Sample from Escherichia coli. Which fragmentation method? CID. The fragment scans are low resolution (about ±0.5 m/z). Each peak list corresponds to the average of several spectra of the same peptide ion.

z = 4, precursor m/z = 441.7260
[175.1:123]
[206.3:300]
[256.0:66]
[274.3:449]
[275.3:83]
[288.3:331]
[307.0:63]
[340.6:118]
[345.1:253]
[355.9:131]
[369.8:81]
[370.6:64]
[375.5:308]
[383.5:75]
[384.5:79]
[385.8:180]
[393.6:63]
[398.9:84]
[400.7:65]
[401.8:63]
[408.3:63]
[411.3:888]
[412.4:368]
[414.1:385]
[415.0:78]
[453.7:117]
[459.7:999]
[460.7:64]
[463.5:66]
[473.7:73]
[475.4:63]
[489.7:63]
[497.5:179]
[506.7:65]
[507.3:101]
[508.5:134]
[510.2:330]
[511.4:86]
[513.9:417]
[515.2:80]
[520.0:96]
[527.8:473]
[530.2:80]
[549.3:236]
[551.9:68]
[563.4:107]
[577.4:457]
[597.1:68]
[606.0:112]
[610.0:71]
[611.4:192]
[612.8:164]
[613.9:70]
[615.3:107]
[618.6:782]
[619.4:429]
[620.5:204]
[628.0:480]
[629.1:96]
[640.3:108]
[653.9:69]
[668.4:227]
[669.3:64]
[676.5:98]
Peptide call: Q(pyro)LYHDREEVTVHVR
Confidence: 0.99
PTMs: cyclisation to pyroglutamate on Q1
Backbone bonds with an ion: 10 of 13
Protein's organism: Escherichia coli
Ions assigned: y11^3 at 459.7, y3 at 411.3, b10^2 at 628.0, b8^2 at 527.8, b9^2 at 577.4, y2 at 274.3, y10^3 at 414.1, y4 at 510.2, y3^2 at 206.3, b11-18^2 at 668.4, y5 at 611.4, y6^2 at 355.9, y1 at 175.1, b5 at 640.3, b4-18 at 507.3, y4 iso1 at 511.4, b6^2 at 398.9